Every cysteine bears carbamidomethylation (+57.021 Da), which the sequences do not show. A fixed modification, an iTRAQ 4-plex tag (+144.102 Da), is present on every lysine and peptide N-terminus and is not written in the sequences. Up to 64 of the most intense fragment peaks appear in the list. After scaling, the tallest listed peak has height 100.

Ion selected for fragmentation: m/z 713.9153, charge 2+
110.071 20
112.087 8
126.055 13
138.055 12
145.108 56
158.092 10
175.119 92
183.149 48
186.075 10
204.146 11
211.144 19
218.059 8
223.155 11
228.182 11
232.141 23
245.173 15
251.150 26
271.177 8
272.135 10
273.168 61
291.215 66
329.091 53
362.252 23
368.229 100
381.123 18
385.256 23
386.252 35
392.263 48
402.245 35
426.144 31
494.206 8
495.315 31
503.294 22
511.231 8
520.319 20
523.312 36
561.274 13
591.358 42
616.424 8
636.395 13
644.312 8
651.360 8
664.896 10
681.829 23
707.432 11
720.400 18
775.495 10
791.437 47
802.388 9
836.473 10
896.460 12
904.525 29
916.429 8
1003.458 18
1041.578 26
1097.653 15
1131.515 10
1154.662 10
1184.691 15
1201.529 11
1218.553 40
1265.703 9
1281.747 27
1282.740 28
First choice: QLHLAEAQTK
Estimated probability: 99%
Molecular formula: C57[13C]6H107N17[15N]2O18 | Calculated mass: 1425.8183 Da | Share of listed intensity explained: 41% | Cleavages seen: 9 of 9 | Protein match: Ribosome-binding protein 1 (Rrbp1, Q99PL5) | Organism: Mus musculus | Residues the ladder does not order: none
Labelled peaks: 291.215 -> y1; 392.263 -> y2; 520.319 -> y3; 591.358 -> y4; 720.400 -> y5; 791.437 -> y6; 904.525 -> y7; 1041.578 -> y8; 1154.662 -> y9; 273.168 -> b1; 386.252 -> b2; 523.312 -> b3; 636.395 -> b4; 707.432 -> b5; 836.473 -> b6; 503.294 -> y3-NH3; 245.173 -> a1; 495.315 -> a3; 110.071 -> Imm-H; 145.108 -> intact tag

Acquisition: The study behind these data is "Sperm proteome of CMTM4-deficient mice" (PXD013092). Sample: Mus musculus. Pooled sperm proteins reduced with DTT, alkylated with iodoacetamide, trypsin digested overnight, iTRAQ labelled; analysed on a Q Exactive. Sample details: material: sperm; itraq mix: Cmtm4 knockout and wild type. Protease used: trypsin. MS used: Q Exactive.